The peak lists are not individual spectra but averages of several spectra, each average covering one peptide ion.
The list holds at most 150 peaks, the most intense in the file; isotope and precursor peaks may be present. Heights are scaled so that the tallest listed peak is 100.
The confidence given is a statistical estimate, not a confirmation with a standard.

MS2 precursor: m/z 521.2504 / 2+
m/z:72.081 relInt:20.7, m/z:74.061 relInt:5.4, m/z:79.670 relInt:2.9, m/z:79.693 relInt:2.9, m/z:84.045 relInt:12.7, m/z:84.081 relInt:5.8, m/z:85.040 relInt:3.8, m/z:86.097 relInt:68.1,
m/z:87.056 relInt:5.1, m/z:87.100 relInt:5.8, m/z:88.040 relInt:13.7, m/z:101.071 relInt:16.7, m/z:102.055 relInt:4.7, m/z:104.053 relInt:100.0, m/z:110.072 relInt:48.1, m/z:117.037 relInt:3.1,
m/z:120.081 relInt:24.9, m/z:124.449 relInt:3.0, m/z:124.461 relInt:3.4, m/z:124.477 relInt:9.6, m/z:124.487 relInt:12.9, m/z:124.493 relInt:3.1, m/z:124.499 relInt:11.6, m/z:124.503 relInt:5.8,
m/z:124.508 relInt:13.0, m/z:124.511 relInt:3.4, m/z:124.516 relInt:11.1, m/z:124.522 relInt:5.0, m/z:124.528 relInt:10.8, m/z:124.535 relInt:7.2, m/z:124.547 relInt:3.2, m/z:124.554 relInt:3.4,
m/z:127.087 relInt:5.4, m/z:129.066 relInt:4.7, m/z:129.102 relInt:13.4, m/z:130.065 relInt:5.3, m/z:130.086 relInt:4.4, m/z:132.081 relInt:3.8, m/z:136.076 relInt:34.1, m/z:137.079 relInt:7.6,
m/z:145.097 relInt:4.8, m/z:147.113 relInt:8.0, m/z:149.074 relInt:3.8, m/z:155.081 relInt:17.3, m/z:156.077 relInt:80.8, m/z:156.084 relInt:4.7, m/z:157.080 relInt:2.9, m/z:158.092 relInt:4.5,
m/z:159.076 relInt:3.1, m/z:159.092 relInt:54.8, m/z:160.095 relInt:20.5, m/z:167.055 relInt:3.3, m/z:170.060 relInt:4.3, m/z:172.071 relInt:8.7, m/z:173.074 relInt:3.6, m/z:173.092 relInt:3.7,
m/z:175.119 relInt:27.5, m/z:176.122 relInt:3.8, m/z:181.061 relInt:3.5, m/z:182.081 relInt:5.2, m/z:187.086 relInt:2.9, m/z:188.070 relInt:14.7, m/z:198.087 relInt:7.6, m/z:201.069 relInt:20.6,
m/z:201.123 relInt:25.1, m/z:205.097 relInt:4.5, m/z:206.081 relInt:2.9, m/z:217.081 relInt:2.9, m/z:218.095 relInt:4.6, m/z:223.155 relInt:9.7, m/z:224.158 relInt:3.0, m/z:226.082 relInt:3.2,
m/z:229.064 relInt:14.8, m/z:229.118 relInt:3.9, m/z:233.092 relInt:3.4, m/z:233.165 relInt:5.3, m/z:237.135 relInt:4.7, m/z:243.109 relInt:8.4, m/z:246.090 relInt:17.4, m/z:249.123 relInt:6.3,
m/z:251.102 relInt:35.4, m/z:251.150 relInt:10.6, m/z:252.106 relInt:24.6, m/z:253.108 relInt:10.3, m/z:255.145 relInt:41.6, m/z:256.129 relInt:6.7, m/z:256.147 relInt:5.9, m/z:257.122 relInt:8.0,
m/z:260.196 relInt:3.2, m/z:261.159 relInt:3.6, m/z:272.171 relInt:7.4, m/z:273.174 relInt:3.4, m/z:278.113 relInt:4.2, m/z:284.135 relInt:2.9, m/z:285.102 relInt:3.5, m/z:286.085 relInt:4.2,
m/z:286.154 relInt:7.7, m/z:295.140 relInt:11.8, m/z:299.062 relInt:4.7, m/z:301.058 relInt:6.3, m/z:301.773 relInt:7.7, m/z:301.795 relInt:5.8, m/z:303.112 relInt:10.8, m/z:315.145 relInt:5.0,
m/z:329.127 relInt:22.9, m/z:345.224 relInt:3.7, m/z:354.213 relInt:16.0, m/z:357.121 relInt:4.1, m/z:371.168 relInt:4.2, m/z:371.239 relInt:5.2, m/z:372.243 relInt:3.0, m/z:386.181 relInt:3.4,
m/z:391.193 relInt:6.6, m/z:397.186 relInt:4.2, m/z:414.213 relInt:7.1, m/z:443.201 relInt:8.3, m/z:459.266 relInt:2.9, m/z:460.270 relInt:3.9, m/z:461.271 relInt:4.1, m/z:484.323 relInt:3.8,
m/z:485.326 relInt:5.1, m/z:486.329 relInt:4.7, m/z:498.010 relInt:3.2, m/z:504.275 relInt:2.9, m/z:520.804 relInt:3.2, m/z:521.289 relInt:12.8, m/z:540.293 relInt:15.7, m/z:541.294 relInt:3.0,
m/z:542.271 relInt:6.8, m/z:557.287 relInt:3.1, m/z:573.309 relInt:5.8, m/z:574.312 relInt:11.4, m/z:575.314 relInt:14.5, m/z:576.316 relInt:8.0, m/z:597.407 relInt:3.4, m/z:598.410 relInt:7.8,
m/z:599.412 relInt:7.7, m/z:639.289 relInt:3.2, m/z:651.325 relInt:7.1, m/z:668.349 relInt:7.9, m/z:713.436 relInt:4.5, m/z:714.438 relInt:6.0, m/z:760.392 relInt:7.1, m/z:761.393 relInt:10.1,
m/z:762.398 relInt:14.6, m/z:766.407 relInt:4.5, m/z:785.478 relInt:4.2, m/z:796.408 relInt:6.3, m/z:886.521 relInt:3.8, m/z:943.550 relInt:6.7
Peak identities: y1+ 156.077, y2+ 255.145, y3+ 354.213, y4+ 540.293, y5+ 668.349, y7+ 796.408, b2+ 246.090, b3+ 303.112, y2-H2O+ 237.135, y5-NH3+ 651.325, b2-NH3+ 229.064, b3-H2O+ 285.102, b3-NH3+ 286.085, b4-NH3+ 357.121, a2+ 218.095, int NGA 243.109, int GAQ 257.122, int NGAQ 371.168, int AQW 386.181, int QWV 414.213, int GAQW 443.201, V immonium 72.081, Q-NH3 immonium 84.045, N immonium 87.056, Q immonium 101.071, M immonium 104.053, H immonium 110.072, W immonium 159.092, y1+ 13C 157.080, y2+ 13C 256.147, y4+ 13C 541.294
Candidate: MNGAQWVVH
Assignment confidence: 99%
Modified residues: none; Elemental formula: C46H68N14O12S; Theoretical neutral mass: 1040.4862 Da; Bonds covered: 7 of 8; Source protein: Putative acetolactate synthase isozyme 2 large subunit (ilvG, P0DP89); Position in protein: 1-9

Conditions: Species: Escherichia coli. Fragment ions were generated by HCD.